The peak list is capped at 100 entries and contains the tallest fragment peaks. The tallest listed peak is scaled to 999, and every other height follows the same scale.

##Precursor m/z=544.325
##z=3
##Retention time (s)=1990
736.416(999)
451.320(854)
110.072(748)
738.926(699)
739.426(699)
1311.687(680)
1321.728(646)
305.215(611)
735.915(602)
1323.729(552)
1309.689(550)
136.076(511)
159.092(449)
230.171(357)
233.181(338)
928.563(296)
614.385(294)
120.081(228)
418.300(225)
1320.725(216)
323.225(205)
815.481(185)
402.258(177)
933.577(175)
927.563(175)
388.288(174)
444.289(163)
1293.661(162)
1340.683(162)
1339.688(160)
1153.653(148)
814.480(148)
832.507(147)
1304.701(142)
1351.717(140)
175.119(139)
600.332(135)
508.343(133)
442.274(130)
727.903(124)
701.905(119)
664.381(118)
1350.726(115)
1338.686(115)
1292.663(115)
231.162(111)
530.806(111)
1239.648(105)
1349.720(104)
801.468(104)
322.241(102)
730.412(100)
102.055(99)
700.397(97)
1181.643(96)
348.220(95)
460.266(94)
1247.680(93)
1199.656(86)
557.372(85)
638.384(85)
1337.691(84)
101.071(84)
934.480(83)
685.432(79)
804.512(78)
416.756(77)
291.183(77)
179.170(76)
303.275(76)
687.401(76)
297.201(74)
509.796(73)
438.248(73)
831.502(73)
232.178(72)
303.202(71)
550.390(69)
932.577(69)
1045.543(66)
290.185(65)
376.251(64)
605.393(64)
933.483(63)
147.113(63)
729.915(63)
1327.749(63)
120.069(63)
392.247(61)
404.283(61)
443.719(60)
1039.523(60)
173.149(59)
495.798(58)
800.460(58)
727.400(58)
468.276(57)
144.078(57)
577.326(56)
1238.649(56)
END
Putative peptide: [TMTpro]-RLQEWYK[TMTpro] (0.90)
PTMs: a TMTpro tag on the N-terminus and a TMTpro tag on K7
Bonds covered: 4 of 6
Stretches of unproven order: L2-E4
Identified fragments: 101.07 is imm(Q); 102.06 is imm(E); 136.08 is imm(Y); 159.09 is imm(W); 231.16 is b_1^2; 305.22 is cleaved tag; 451.32 is y_1; 557.37 is b_2-NH3; 614.39 is y_2; 685.43 is b_3-NH3; 800.46 is y_3; 814.48 is b_4-NH3; 831.50 is b_4

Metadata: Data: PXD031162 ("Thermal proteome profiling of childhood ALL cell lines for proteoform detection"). The sample was obtained from Homo sapiens. Sample conditions: material: cells; health: childhood B cell precursor acute lymphoblastic leukemia; extract: soluble protein after heat treatment; fraction: 56. The protein sample was treated with trypsin for digestion. Run on Q Exactive HF, fragmented with HCD.